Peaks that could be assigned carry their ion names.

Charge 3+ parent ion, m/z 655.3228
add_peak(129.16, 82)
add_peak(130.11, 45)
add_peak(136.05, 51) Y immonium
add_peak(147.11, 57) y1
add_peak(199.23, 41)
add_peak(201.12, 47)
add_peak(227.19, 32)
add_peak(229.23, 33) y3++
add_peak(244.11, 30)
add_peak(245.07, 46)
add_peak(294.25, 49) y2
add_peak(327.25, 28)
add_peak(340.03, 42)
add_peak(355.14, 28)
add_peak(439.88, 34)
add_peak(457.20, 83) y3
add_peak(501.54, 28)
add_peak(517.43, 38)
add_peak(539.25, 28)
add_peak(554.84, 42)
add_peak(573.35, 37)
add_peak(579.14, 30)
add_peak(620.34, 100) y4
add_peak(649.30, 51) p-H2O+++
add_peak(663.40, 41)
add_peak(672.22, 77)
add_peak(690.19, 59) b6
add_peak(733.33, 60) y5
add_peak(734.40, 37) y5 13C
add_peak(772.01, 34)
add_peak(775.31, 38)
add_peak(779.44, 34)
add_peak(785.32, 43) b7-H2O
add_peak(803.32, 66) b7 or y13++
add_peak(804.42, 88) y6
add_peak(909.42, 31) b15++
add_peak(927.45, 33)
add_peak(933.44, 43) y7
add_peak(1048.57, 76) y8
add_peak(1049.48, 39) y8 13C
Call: ETKDTDIIDEAIYYFK (prob. 0.99)
Modifications: none | Calculated mass: 1962.9462 Da | Share of listed intensity explained: 51% | Backbone bonds with an ion: 9 of 15

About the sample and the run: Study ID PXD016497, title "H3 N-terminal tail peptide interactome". The sample was obtained from Xenopus laevis. Experimental condition: material: egg extract; extract: biotinylated H3.3 N-terminal tail peptide pull-down, streptavidin beads. enzyme=trypsin. The fragmentation method was HCD, and the measurements were made on Orbitrap Fusion. Low-resolution MS/MS; allow 0.5 m/z on fragment masses.